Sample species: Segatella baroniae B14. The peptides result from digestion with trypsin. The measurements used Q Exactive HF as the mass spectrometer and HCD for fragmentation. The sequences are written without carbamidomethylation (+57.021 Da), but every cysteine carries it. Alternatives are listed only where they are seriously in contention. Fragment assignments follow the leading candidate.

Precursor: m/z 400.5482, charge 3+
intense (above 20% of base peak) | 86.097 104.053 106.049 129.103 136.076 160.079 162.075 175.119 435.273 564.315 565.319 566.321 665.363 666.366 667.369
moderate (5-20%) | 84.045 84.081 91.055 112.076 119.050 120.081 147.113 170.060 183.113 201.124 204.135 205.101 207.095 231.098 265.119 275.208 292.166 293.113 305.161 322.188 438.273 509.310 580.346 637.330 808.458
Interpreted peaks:
ion	m/z
imm(E-H2O)	84.05
imm(K-NH3)	84.08
imm(L/I)	86.10
y1-H2O	129.10
imm(Y)	136.08
y1	147.11
a2	265.12
y2	275.21
b2	293.11
y3	438.27
y4	509.31
y5	580.35
y7	808.46
ID: YEVDLAAYKK
Certainty: 99%
PTMs: none
Calculated mass: 1198.6234 Da
Mass error: -0.5 ppm
Share of listed intensity explained: 34%
Cleavages seen: 7 of 9
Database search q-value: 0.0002
Source protein: Putative lipoprotein (PBR_1093, D8E004)
Species: Segatella baroniae
Order not fixed by the main ion series: Y1-E2, D4-L5